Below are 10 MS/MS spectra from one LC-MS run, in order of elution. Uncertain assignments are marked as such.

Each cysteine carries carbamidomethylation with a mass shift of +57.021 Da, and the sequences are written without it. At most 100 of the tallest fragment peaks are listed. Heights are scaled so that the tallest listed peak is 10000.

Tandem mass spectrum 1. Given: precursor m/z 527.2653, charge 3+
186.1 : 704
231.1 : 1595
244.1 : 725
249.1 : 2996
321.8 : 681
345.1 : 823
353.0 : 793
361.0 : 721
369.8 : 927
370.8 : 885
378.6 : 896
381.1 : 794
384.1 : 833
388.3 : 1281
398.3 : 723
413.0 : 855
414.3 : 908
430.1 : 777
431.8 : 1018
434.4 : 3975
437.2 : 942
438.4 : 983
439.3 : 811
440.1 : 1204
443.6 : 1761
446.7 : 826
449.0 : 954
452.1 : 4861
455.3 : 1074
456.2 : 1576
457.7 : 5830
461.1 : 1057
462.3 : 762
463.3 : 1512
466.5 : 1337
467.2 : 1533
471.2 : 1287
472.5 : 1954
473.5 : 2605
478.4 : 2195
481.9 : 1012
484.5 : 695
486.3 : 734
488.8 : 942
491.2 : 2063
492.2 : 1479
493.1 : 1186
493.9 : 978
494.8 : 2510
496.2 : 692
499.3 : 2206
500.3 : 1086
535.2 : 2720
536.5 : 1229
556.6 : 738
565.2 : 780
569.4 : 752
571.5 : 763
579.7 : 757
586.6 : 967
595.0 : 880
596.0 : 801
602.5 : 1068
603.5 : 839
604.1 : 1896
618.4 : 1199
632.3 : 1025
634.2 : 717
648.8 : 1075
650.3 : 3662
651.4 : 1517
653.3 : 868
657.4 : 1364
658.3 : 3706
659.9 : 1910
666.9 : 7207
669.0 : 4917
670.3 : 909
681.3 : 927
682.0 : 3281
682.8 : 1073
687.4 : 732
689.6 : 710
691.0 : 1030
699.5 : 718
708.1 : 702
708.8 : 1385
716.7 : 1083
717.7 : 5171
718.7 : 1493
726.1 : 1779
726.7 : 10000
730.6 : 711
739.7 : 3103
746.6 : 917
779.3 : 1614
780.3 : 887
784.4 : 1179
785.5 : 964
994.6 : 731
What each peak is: 726.7 (y13 2+), 669.0 (y12 2+), 434.4 (y4), 650.3 (y6), 249.1 (y2), 535.2 (y5), 779.3 (y7), 231.1 (y2-H2O), 456.2 (b4-NH3), 651.4 (y6 M+1), 618.4 (y11 2+), 455.3 (b4-H2O), 602.5 (b11 2+), 632.3 (y6-H2O), 780.3 (y7 M+1), 345.1 (b3), 381.1 (y7-H2O 2+), 569.4 (b5-NH3), 687.4 (b6), 244.1 (b2)
Call: KDTKITNEDTGKTE
Estimated probability: 99%
Mass error: +0.2 ppm | Observed mass: 1578.774 Da

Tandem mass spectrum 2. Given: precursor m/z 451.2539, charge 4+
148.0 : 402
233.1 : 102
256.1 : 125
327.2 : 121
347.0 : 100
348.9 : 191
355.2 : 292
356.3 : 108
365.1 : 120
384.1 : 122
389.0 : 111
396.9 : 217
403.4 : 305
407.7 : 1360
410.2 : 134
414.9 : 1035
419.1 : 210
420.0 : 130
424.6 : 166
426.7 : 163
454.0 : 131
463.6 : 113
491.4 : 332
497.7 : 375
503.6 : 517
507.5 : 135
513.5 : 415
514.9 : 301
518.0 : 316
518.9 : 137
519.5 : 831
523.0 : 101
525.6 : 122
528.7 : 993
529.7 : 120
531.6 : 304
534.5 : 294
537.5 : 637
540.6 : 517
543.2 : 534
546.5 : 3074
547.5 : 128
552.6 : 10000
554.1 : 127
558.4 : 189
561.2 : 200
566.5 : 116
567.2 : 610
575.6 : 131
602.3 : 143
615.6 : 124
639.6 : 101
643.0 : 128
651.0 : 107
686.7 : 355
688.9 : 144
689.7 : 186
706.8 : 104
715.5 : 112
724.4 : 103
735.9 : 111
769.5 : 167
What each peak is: 552.6 (b15 3+), 546.5 (b15-H2O 3+), 148.0 (y1), 518.0 (b10 2+), 355.2 (b3)
Call: RVVAGGRPLKDKETFE
Estimated probability: 99%
Mass error: +1.0 ppm | Observed mass: 1800.986 Da

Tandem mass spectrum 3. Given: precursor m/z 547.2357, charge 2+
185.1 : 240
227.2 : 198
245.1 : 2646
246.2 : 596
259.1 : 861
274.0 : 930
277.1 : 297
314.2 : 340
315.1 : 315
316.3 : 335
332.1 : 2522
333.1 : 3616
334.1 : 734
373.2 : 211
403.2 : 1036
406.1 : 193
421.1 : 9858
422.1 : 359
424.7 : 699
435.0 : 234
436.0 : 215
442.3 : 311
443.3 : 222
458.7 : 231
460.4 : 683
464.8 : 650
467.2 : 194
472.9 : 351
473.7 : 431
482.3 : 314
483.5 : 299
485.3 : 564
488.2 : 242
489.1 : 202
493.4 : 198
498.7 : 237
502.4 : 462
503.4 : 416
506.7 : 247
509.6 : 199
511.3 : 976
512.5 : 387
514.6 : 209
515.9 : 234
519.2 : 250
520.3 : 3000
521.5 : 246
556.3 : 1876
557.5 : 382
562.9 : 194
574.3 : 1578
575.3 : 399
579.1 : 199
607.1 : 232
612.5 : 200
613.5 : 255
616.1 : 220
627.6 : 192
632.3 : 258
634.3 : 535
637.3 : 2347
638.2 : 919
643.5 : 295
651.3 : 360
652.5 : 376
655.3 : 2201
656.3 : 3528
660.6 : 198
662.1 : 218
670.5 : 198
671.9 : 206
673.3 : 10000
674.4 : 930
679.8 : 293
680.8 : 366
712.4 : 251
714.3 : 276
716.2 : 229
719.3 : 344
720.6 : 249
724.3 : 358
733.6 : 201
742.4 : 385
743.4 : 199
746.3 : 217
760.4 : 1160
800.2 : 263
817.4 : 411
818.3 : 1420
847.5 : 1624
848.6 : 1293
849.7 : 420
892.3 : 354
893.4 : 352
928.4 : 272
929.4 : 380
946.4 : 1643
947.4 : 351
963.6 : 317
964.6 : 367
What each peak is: 673.3 (b7), 421.1 (y4), 656.3 (b7-NH3), 520.3 (y5), 655.3 (b7-H2O), 556.3 (b6-H2O), 946.4 (b10), 574.3 (b6), 818.3 (y8), 760.4 (b8), 403.2 (y4-H2O), 674.4 (b7 M+1), 259.1 (y2-H2O or b3-NH3), 634.3 (y6), 817.4 (b9), 575.3 (b6 M+1), 742.4 (b8-H2O), 557.5 (b6-H2O M+1), 929.4 (b10-NH3), 422.1 (y4 M+1), 947.4 (b10 M+1), 442.3 (b5-H2O), 277.1 (y2), 928.4 (b10-H2O), 373.2 (b4)
Call: TSSPSNVSGEE
Estimated probability: 99%
Mass error: -0.2 ppm | Observed mass: 1092.457 Da

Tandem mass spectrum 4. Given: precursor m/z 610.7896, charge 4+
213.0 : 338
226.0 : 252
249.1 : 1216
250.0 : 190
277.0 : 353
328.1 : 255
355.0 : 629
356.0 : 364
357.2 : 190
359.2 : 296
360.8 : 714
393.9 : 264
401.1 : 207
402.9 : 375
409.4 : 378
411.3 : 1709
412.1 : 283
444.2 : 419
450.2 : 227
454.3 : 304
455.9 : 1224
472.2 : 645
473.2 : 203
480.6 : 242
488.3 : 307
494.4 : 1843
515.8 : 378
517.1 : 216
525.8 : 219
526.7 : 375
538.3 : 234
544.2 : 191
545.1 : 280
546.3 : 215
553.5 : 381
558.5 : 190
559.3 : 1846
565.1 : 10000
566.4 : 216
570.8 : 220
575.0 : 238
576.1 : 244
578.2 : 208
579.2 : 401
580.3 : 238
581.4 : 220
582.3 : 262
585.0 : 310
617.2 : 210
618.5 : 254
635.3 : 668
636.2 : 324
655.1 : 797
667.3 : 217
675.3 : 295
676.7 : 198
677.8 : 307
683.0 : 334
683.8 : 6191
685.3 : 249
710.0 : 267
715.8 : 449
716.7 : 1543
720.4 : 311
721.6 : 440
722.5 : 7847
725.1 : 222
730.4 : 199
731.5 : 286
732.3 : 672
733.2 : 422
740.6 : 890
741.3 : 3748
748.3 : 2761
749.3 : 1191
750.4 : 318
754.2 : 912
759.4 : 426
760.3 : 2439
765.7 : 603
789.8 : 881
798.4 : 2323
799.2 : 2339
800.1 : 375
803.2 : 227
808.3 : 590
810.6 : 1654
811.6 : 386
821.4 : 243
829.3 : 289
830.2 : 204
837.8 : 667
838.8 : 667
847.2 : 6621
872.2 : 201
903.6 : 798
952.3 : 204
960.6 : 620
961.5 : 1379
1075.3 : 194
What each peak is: 565.1 (y14 3+), 722.5 (b18 3+), 847.2 (y14 2+), 683.8 (y11 2+ or y17 3+), 741.3 (y12 2+), 748.3 (b6), 798.4 (y13 2+), 494.4 (y12 3+), 411.3 (y6 2+), 810.6 (b14 2+), 455.9 (y11 3+), 249.1 (a2), 749.3 (b6 M+1), 789.8 (y13-NH3 2+ or y13-H2O 2+), 635.3 (b5), 960.6 (b8), 579.2 (y4), 636.2 (b5 M+1), 821.4 (y6)
Call: YLDKDIPDDGESRDNKRFQE
Estimated probability: 99%
Mass error: -0.4 ppm | Observed mass: 2439.129 Da

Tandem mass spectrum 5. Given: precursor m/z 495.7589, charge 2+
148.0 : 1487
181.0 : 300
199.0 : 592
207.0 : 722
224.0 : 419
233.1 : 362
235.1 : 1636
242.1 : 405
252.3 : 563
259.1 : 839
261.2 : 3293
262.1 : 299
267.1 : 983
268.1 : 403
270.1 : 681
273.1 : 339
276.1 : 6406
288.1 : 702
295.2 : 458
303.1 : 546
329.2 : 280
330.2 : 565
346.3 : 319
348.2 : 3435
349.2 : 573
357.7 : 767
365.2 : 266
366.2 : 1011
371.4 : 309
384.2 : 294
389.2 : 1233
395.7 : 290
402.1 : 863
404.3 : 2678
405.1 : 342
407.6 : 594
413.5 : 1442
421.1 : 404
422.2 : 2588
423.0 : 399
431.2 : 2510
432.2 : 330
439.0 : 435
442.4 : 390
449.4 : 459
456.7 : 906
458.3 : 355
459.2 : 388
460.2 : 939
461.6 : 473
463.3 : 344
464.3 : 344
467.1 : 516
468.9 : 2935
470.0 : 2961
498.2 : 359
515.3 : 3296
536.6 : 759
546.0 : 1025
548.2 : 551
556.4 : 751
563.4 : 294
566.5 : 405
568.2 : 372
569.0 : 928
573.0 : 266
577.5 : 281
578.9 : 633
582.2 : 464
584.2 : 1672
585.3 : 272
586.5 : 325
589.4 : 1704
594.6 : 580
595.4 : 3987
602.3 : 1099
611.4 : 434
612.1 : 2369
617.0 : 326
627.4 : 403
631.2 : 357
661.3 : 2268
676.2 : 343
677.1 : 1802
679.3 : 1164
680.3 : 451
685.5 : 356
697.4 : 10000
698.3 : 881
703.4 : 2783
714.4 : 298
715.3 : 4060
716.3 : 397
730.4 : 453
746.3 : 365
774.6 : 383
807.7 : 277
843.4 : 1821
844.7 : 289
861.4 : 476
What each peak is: 697.4 (b7-H2O), 276.1 (y2), 715.3 (b7), 515.3 (b5), 703.4 (y6), 422.2 (b8 2+ or y8-H2O 2+), 431.2 (y8 2+), 843.4 (b8), 589.4 (y5), 584.2 (b6-H2O), 148.0 (y1), 389.2 (y3), 602.3 (b6), 402.1 (b4), 259.1 (y2-NH3), 288.1 (b3), 270.1 (b3-H2O), 199.0 (b2-H2O), 861.4 (y8), 716.3 (b7 M+1), 498.2 (b5-NH3), 458.3 (y4-H2O), 384.2 (b4-H2O)
Call: [Acetyl]-SSANLSIKE
Estimated probability: 99%
Mass error: +0.3 ppm | Observed mass: 989.503 Da

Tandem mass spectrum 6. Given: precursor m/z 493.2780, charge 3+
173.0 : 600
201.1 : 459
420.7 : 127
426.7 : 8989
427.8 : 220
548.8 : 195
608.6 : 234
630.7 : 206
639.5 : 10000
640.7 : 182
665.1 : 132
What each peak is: 639.5 (y10 2+), 426.7 (y10 3+), 173.0 (a2), 201.1 (b2)
Call: SLPCKINTRLLY
Estimated probability: 60%
Observed mass: 1476.812 Da

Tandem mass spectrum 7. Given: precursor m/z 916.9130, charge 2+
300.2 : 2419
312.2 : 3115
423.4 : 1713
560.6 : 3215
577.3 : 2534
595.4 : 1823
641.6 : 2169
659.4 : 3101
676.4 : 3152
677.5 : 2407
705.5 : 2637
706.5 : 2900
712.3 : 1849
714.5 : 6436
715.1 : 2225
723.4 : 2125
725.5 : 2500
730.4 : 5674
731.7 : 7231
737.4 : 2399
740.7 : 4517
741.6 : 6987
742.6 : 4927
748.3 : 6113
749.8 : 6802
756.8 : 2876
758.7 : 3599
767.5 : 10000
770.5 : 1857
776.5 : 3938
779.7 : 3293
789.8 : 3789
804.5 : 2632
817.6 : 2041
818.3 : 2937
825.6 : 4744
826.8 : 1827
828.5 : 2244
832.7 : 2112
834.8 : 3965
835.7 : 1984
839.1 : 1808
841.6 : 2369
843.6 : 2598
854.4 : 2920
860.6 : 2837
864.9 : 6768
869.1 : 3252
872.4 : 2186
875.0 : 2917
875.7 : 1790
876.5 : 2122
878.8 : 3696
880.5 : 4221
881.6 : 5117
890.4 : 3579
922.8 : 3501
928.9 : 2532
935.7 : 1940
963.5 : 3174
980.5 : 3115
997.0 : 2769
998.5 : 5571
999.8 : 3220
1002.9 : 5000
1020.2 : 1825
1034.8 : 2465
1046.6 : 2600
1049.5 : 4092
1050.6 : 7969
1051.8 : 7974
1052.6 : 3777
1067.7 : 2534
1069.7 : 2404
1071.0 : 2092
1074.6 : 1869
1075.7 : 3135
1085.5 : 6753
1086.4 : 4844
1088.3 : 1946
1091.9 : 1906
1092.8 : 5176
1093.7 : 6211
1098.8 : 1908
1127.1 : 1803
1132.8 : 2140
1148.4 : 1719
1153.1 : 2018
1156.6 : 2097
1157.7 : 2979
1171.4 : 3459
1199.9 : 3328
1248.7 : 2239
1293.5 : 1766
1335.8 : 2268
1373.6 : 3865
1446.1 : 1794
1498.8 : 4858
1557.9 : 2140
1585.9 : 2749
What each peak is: 741.6 (y6), 1085.5 (y10), 748.3 (b7), 730.4 (b7-H2O), 998.5 (y9), 1092.8 (b11), 1086.4 (y10 M+1), 659.4 (b6-H2O), 854.4 (y7), 723.4 (y6-H2O), 1156.6 (y11), 1074.6 (b11-H2O)
Call: YTPVDTASSGINQYSTE
Estimated probability: 90%
Mass error: +0.1 ppm | Observed mass: 1831.811 Da

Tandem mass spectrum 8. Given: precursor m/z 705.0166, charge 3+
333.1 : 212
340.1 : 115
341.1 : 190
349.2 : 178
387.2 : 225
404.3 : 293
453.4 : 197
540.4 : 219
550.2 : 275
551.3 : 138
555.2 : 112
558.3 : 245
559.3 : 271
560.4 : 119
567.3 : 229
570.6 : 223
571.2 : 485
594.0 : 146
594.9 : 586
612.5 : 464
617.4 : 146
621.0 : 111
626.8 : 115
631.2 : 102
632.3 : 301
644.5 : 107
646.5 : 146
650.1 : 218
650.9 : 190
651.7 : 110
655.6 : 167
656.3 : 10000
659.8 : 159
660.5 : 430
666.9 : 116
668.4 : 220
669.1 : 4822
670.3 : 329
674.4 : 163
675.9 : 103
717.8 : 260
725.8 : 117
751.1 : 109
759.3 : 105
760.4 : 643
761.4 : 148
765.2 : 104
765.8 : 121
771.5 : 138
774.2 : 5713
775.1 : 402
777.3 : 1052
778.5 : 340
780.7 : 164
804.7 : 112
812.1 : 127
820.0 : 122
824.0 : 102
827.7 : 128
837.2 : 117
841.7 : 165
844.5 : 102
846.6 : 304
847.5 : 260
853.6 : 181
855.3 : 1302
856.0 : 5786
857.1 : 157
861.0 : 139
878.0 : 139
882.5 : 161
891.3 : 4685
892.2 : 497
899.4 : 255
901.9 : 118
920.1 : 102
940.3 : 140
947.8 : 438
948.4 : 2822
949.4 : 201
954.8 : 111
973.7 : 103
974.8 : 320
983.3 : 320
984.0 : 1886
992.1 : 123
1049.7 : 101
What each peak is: 656.3 (b18 3+), 774.2 (b14 2+), 669.1 (b12 2+), 891.3 (b16 2+), 948.4 (b17 2+), 984.0 (b18 2+ or y18-H2O 2+), 855.3 (b15 2+), 777.3 (y7), 760.4 (y7-NH3), 612.5 (b11 2+), 778.5 (y7 M+1), 404.3 (y4), 550.2 (y5-NH3), 567.3 (y5), 387.2 (y4-NH3), 333.1 (y3), 761.4 (y7-NH3 M+1)
Call: KNGTPISSWHDIPLYANAE
Estimated probability: 99%
Mass error: +0.2 ppm | Observed mass: 2112.028 Da

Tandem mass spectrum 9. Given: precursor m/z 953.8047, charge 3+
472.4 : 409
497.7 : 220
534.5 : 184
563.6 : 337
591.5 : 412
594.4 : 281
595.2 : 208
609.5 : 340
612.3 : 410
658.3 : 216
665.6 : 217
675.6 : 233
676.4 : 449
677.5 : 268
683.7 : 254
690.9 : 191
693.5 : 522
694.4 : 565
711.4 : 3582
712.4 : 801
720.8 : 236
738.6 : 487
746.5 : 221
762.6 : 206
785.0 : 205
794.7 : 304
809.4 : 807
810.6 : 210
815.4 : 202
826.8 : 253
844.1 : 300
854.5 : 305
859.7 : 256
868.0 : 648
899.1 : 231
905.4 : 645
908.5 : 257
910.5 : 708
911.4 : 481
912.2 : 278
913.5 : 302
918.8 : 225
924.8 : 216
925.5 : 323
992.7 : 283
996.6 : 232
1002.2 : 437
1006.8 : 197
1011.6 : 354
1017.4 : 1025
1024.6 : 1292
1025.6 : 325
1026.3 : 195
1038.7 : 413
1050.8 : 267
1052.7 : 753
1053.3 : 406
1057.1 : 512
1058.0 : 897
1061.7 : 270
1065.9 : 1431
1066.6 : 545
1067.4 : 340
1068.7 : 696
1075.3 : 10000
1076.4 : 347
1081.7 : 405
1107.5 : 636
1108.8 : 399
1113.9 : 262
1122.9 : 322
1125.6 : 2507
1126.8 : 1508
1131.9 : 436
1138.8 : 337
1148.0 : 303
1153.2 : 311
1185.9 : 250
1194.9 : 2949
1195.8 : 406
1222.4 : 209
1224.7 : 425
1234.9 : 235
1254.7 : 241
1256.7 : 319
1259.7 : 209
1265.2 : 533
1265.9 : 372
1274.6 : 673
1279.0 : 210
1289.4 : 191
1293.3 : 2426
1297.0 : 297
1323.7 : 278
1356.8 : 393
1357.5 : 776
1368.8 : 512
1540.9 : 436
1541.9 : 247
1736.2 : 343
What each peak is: 1075.3 (y21 2+), 711.4 (b7), 1194.9 (b24 2+), 1125.6 (y11 or b11), 1065.9 (y21-H2O 2+), 1017.4 (y20-H2O 2+ or b21-H2O 2+), 809.4 (y7), 712.4 (b7 M+1), 910.5 (y8), 694.4 (b7-NH3), 1368.8 (b13), 911.4 (y8 M+1), 1224.7 (y12), 1038.7 (b10), 1356.8 (b27 2+), 1011.6 (y9), 609.5 (y5), 1323.7 (y26 2+), 1254.7 (b12), 746.5 (y15 2+)
Call: VNVPSTIPTESENPVAVGGTTAEHPVQE
Estimated probability: 99%
Mass error: -0.4 ppm | Observed mass: 2858.392 Da

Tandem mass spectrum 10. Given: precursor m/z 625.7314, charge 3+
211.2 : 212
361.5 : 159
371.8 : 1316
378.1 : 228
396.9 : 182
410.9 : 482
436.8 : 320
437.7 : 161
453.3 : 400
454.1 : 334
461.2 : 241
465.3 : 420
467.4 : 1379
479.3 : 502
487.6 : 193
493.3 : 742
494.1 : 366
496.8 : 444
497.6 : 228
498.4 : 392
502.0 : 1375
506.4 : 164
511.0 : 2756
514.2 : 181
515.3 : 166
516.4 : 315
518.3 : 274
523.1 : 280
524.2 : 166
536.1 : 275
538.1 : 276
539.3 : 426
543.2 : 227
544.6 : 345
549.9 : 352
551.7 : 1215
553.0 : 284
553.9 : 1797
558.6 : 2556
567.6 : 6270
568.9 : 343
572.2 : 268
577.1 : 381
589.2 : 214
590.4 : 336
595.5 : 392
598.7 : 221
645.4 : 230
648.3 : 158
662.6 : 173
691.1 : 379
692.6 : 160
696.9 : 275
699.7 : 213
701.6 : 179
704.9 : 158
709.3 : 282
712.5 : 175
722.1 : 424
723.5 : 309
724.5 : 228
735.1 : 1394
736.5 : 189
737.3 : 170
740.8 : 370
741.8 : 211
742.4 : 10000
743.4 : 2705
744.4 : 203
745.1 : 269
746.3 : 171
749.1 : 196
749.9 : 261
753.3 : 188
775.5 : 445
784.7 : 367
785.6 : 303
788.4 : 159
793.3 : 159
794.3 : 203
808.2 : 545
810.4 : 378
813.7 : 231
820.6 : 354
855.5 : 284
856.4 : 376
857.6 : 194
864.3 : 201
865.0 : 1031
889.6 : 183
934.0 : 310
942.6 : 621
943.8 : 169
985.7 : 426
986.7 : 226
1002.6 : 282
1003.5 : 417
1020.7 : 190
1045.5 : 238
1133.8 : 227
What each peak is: 742.4 (y6), 567.6 (b10 2+), 511.0 (b9 2+), 743.4 (y6 M+1), 558.6 (b10-H2O 2+), 467.4 (b8 2+), 502.0 (b9-H2O 2+), 371.8 (y6 2+), 865.0 (b15 2+), 942.6 (y8), 479.3 (b4-H2O), 820.6 (b7), 516.4 (y4), 855.5 (y7), 645.4 (y5), 1133.8 (b10)
Call: LKRVLPIISIPERVLE
Estimated probability: 99%
Mass error: +0.4 ppm | Observed mass: 1874.172 Da

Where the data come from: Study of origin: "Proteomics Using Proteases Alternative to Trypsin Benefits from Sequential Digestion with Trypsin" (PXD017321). Organism: Schizosaccharomyces pombe OY26. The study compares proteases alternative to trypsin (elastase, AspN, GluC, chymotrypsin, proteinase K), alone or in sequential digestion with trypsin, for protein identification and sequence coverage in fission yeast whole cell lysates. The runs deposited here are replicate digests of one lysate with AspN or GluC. The sample: strain: oy26; material: whole cell lysate; extract: in-gel digest with GluC. Enzyme: Glu-C. Measured on LTQ Orbitrap Elite (CID). The fragment scans are low resolution (about ±0.5 m/z).